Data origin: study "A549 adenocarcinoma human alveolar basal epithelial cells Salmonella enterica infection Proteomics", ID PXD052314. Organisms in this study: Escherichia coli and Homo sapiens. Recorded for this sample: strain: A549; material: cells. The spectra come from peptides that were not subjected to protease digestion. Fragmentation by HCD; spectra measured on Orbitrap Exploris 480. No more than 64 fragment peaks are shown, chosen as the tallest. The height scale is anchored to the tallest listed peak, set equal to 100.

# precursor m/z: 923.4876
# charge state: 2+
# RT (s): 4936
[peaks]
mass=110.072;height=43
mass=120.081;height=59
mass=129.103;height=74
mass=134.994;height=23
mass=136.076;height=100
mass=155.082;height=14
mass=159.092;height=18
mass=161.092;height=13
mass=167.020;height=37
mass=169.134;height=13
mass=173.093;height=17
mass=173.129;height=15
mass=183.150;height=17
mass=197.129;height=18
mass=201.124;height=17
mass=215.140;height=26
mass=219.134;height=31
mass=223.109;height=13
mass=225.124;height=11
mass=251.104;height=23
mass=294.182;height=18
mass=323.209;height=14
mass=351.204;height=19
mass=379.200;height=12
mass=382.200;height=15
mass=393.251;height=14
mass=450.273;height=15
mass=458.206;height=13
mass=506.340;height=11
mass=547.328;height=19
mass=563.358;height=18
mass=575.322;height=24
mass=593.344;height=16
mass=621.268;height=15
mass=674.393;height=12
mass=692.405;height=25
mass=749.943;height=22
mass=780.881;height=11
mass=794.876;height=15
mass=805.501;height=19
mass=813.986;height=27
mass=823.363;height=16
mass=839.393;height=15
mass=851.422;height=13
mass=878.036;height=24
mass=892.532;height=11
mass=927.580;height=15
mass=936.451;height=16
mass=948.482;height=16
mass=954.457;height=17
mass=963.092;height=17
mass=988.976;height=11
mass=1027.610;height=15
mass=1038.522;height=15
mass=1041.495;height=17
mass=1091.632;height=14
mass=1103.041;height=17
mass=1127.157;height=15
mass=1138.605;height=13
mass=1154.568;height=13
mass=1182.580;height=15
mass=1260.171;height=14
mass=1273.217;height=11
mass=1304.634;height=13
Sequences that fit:
1) ELGPPVVISPSLSGMYSL [90%]
Error: +0.7 ppm
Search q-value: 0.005
Protein: Putative protein-lysine deacylase ABHD14B (ABHD14B, Q96IU4)
Organism: Homo sapiens
Precursor neutral mass: 1844.961 Da
Order taken from the database: E1-V7, P10-M15, S17-L18
What each peak is:
136.076 immonium Y
201.124 y2-H2O+
215.140 a2+
219.134 y2+
225.124 b2-H2O+
294.182 internal PPV
351.204 internal GPPV
379.200 b4-H2O+
382.200 y3+
393.251 internal PPVV
575.322 b6-H2O+
674.393 b7-H2O+
692.405 b7+
839.393 y8-H2O+
892.532 b9+
936.451 y9-H2O+
954.457 y9+
1041.495 y10+
1154.568 y11+